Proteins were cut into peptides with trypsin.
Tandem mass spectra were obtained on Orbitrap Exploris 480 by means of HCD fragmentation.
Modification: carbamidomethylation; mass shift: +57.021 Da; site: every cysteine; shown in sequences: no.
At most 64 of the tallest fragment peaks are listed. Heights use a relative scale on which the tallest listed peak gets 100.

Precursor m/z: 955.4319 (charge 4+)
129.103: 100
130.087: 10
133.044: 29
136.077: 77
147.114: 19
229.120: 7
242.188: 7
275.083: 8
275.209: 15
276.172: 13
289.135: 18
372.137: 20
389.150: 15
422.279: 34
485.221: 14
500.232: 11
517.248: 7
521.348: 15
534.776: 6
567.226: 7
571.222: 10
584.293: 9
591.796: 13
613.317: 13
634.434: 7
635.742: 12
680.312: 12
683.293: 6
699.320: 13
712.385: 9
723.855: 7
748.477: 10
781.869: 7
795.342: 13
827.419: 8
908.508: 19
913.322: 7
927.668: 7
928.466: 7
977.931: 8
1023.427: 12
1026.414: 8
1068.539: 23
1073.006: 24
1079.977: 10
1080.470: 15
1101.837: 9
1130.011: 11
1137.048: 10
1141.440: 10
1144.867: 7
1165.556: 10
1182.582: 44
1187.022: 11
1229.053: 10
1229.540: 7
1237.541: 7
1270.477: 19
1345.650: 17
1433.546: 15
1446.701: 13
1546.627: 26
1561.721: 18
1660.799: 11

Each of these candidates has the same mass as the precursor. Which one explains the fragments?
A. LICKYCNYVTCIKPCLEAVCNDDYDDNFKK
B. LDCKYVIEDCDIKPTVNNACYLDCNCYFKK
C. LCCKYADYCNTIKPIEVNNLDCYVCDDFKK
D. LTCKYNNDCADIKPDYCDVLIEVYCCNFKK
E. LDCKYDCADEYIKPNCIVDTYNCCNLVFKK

Answer: E

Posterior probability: 99%
Fragment ions:
| m/z | ion |
|---|---|
| 129.103 | y1-H2O |
| 130.087 | y1-NH3 |
| 133.044 | immonium C(cam) |
| 136.077 | immonium Y |
| 147.114 | y1 |
| 229.120 | b2 |
| 242.188 | IK internal |
| 275.083 | NC internal |
| 275.209 | y2 |
| 276.172 | FK internal |
| 289.135 | CK internal |
| 372.137 | PNC internal |
| 389.150 | b3 |
| 422.279 | y3 |
| 485.221 | PNCI internal |
| 500.232 | KPNC internal |
| 517.248 | b4 |
| 521.348 | y4 |
| 534.776 | y8++ |
| 567.226 | DCKY internal |
| 571.222 | b9++ |
| 584.293 | PNCIV internal |
| 591.796 | y9++ |
| 634.434 | y5 |
| 635.742 | b10++ |
| 680.312 | b5 |
| 699.320 | PNCIVD internal |
| 723.855 | y11++ |
| 748.477 | y6 |
| 795.342 | b6 |
| 908.508 | y7 |
| 1023.427 | b16++ |
| 1026.414 | b8 |
| 1068.539 | y8 |
| 1073.006 | y17++ |
| 1079.977 | b17++ |
| 1080.470 | b17++ M+1 |
| 1137.048 | y18++ |
| 1141.440 | b9 |
| 1165.556 | y9-NH3 |
| 1182.582 | y9 |
| 1187.022 | b19++ |
| 1237.541 | b20++ |
| 1270.477 | b10 |
| 1345.650 | y10 |
| 1433.546 | b11 |
| 1446.701 | y11 |
| 1546.627 | b12 |
| 1561.721 | y12 |
| 1660.799 | y13 |